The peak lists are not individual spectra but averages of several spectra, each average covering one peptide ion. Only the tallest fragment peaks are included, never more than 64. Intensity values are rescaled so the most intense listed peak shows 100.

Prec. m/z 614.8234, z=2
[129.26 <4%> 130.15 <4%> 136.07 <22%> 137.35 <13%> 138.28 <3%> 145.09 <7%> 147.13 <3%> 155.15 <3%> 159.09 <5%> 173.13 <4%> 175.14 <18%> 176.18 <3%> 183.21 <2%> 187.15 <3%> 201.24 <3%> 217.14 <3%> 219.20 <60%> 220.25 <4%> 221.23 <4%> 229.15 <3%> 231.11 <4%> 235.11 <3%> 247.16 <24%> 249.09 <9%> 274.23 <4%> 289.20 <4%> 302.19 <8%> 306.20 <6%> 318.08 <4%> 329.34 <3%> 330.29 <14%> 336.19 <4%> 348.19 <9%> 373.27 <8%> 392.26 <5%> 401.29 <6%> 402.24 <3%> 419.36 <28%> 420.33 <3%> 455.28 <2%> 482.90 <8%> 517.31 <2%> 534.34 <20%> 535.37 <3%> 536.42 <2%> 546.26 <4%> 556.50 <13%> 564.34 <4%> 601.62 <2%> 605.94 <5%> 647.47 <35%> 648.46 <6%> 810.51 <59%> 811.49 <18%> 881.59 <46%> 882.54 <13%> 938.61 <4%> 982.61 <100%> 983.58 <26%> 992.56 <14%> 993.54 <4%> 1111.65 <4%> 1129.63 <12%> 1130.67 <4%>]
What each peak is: y(1) = 175.14, y(2) = 306.20, y(4) = 534.34, y(5) = 647.47, y(6) = 810.51, y(7) = 881.59, y(8) = 982.61, y(9) = 1129.63, b(2) = 247.16, b(3) = 348.19, y(2)-NH3 = 289.20, y(4)-NH3 = 517.31, y(9)-H2O = 1111.65, y(9)-H2O²⁺ = 556.50, b(2)-H2O = 229.15, b(3)-H2O = 330.29, b(5)-H2O = 564.34, a(2) = 219.20, y(3) or b(4) = 419.36, precursor-H2O²⁺ = 605.94, imm Y = 136.07, y(4) iso1 = 535.37, y(5) iso1 = 648.46, y(6) iso1 = 811.49, y(7) iso1 = 882.54, y(8) iso1 = 983.58, y(9) iso1 = 1130.67
Sequences that fit:
  VFTAYLDLMR, 99%
Share of listed intensity explained: 76%

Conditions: The biological material was derived from Zea mays. Fragmentation type: HCD. The fragment scans are low resolution (about ±0.5 m/z).